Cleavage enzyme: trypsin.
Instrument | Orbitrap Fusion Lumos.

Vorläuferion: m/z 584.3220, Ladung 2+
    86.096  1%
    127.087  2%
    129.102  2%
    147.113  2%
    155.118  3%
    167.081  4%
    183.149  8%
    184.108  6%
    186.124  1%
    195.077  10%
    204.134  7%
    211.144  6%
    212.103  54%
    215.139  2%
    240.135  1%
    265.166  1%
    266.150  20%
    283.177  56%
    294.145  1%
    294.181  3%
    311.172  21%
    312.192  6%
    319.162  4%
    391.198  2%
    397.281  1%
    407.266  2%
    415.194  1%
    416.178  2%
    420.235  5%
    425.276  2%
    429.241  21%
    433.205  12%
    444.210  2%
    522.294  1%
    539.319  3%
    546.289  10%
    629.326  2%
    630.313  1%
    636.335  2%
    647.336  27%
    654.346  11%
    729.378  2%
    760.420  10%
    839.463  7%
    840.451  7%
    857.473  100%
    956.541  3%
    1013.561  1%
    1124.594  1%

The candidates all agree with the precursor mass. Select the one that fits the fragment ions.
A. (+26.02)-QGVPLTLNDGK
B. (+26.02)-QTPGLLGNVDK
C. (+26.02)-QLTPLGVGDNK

Pick A, (+26.02)-QGVPLTLNDGK. b and y ions matched: 13 for A, 2 for B and 3 for C.

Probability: 0.90
Annotation: immonium L/I = 86.10, a1 = 127.09, y1-H2O = 129.10, y1 = 147.11, int. PL-CO = 183.15, a2 = 184.11, y2-H2O = 186.12, b2-NH3 = 195.08, y2 = 204.13, int. PL = 211.14, b2 = 212.10, int. LT = 215.14, a3 = 283.18, b3-NH3 = 294.15, int. PLT-H2O = 294.18, b3 = 311.17, int. PLT = 312.19, y3 = 319.16, b4-NH3 = 391.20, y4-H2O = 415.19, y4-NH3 = 416.18, y8-H2O^2 = 420.24, int. PLTL = 425.28, y8^2 = 429.24, y4 = 433.21, int. TLND = 444.21, int. PLTLN = 539.32, y5 = 546.29, y6-H2O = 629.33, y6-NH3 = 630.31, y6 = 647.34, int. PLTLND = 654.35, y7 = 760.42, y8-H2O = 839.46, y8-NH3 = 840.45, y8 = 857.47, y9 = 956.54, y10 = 1013.56